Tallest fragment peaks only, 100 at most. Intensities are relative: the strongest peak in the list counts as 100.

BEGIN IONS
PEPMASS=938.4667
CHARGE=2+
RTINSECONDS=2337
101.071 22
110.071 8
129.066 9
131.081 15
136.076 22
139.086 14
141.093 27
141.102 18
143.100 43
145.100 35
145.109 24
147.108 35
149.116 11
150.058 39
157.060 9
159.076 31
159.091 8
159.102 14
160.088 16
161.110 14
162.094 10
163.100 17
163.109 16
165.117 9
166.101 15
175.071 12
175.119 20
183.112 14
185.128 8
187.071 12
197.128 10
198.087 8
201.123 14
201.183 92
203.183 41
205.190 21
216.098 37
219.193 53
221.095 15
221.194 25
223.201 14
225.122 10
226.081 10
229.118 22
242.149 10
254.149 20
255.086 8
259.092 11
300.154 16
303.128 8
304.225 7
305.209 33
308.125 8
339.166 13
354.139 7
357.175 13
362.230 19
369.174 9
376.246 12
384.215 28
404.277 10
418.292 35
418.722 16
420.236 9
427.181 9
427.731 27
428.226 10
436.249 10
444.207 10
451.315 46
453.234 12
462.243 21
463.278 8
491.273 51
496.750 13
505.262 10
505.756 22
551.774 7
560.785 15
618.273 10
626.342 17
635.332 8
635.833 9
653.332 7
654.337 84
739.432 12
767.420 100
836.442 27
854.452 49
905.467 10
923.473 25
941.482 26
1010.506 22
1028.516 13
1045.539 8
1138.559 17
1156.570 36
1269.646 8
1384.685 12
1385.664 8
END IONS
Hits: {"[iTRAQ8plex]-GEYLSSSQLDALSAM": "near certain"}
Modified residues: an iTRAQ 8-plex tag on the N-terminus
Chemical formula: C73[13C]7H130N19[15N]O29S
Explained intensity: 36%
Backbone bonds with an ion: 13 of 14
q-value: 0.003
From protein: Phycocyanin beta subunit (cpcB1, B0JHB5)
Position in protein: 16-30
Interpreted peaks:
mz,ion
101.071,immonium Q
136.076,immonium Y
150.058,y1
221.095,y2
300.154,LDA internal
303.128,SSQ internal
305.209,cleaved tag
308.125,y3
357.175,QLD internal
362.230,b1
444.207,SQLD internal
463.278,a2
491.273,b2
626.342,a3
654.337,b3
767.420,b4
836.442,b5-H2O
854.452,b5
923.473,b6-H2O
941.482,b6
1010.506,b7-H2O
1028.516,b7
1138.559,b8-H2O
1156.570,b8
1269.646,b9
1384.685,b10
1385.664,y13

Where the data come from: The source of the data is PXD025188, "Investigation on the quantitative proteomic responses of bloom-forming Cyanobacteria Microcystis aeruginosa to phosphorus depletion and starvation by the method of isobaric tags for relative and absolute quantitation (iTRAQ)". Derived from Microcystis aeruginosa. Sample details: strain: FACHB-905; material: cells; medium: BG-11 with varied phosphorus; time: 7 days; mixed conditions: phosphorus 5.4 mg/L (2 replicates), 0.054 mg/L (3 replicates), 0 mg/L (3 replicates); fraction: SCX fraction 5. Peptides were generated by digestion with trypsin. Note that the data were acquired on Q Exactive HF with HCD fragmentation.